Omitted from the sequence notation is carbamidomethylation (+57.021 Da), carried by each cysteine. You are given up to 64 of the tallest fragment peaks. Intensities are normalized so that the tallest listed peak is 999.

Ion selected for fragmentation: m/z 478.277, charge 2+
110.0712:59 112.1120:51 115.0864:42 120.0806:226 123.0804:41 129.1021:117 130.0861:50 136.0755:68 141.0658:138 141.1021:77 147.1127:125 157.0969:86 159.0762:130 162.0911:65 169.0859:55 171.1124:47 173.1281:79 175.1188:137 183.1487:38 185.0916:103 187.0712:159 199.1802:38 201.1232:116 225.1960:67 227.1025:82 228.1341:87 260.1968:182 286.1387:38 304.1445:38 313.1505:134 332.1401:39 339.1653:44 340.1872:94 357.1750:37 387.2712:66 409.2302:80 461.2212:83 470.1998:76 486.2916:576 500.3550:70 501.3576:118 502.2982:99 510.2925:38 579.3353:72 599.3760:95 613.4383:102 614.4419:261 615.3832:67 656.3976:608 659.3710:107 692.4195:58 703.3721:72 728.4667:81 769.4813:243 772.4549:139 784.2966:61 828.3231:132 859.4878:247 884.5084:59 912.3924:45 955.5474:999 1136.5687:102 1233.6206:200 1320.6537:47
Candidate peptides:
1. ADLGLPELK: 99%
Modifications: none
Formula: C43H74N10O14
Intensity explained: 45%
Order not fixed by the main ion series: P6-E7
What each peak is:
110.0712 59 ?
112.1120 51 ?
115.0864 42 ?
120.0806 226 ?
123.0804 41 ?
129.1021 117 y(1)-H2O
130.0861 50 y(1)-NH3
136.0755 68 ?
141.0658 138 ?
141.1021 77 ?
147.1127 125 y(1)
157.0969 86 ?
159.0762 130 a(2)
162.0911 65 ?
169.0859 55 ?
171.1124 47 ?
173.1281 79 ?
175.1188 137 ?
183.1487 38 ?
185.0916 103 ?
187.0712 159 b(2)
199.1802 38 ?
201.1232 116 ?
225.1960 67 ?
227.1025 82 ?
228.1341 87 ?
260.1968 182 y(2)
286.1387 38 internal DLG
304.1445 38 ?
313.1505 134 ?
332.1401 39 ?
339.1653 44 b(4)-H2O
340.1872 94 internal LPE
357.1750 37 b(4)
387.2712 66 ?
409.2302 80 ?
461.2212 83 ?
470.1998 76 ?
486.2916 576 y(4)
500.3550 70 ?
501.3576 118 ?
502.2982 99 ?
510.2925 38 ?
579.3353 72 ?
599.3760 95 y(5)
613.4383 102 ?
614.4419 261 ?
615.3832 67 ?
656.3976 608 y(6)
659.3710 107 ?
692.4195 58 ?
703.3721 72 ?
728.4667 81 ?
769.4813 243 y(7)
772.4549 139 ?
784.2966 61 ?
828.3231 132 ?
859.4878 247 ?
884.5084 59 y(8)
912.3924 45 ?
955.5474 999 prec
1136.5687 102 ?
1233.6206 200 ?
1320.6537 47 ?

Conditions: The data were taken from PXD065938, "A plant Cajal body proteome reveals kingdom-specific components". Sample from Nicotiana benthamiana. Sample conditions: material: leaf nuclear fractions and isolated Cajal bodies; extract: fluorescence-activated sorted nuclei and particles, crosslink reversed; method: label-free, Orbitrap Exploris 480, top20 HCD; pooled peak list. Enzyme: trypsin. Fragments with a clear isotope pattern were recalculated as singly charged ions.